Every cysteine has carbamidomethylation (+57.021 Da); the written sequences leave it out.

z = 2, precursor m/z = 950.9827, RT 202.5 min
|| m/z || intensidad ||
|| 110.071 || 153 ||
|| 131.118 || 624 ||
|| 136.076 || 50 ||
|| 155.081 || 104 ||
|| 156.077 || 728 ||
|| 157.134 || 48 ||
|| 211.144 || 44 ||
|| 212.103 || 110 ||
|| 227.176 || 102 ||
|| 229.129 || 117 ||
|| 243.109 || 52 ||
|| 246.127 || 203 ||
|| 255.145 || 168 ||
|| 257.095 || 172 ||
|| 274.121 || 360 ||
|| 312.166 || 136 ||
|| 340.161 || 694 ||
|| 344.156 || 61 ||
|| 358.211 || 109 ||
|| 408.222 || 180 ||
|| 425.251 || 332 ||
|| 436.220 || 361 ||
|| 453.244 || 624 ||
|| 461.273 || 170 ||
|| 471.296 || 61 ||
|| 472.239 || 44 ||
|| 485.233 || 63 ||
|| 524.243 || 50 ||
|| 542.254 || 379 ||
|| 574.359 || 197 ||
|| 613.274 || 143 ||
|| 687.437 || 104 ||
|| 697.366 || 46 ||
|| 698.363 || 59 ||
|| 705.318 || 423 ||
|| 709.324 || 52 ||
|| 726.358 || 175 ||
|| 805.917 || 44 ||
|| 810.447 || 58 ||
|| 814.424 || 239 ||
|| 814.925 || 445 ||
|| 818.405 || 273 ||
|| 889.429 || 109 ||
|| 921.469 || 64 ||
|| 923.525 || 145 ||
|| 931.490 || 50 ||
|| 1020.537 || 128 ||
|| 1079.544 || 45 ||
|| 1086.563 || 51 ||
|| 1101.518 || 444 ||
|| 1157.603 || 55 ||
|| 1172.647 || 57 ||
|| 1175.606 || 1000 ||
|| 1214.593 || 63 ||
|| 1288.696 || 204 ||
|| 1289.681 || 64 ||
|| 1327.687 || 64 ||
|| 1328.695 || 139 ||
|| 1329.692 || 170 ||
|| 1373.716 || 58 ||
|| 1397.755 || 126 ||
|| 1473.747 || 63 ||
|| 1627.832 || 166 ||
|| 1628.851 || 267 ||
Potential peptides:
- LCPGGQLPFLLYGTEVH, probability 0.99
Calculated mass: 1899.9553 Da
Bond coverage: 11 of 16
Protein match: Chloride intracellular channel protein 1 (CLIC1, O00299)
Position in protein: 58-74
Organism: Homo sapiens
Observed mass: 1899.951 Da
Stretches of unproven order: L1-C2, P3-G4, G5-Q6, P8-F9, T14-E15
What each peak is:
1175.606,y10+
156.077,y1+
340.161,internal-PGGQ
453.244,internal-PGGQL
814.925,y15++ M+1
705.318,y6+
542.254,y5+
274.121,b2+
818.405,y7+
814.424,y15++
1288.696,y11+
246.127,a2+
726.358,b7+
255.145,y2+
1627.832,y15+
110.071,Imm-H
613.274,b6+
212.103,internal-PGG
358.211,internal-LPF
155.081,internal-PG
227.176,internal-LL
1473.747,y13+
485.233,y4+
471.296,internal-LPFL
698.363,a7+
1157.603,y10-H2O+
243.109,internal-GGQ
709.324,b7-NH3+
931.490,y8+
136.076,Imm-Y
524.243,y5-H2O+
805.917,y15-NH3++
211.144,internal-LP

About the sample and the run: Organism of origin: Homo sapiens. Ions fragmented via HCD.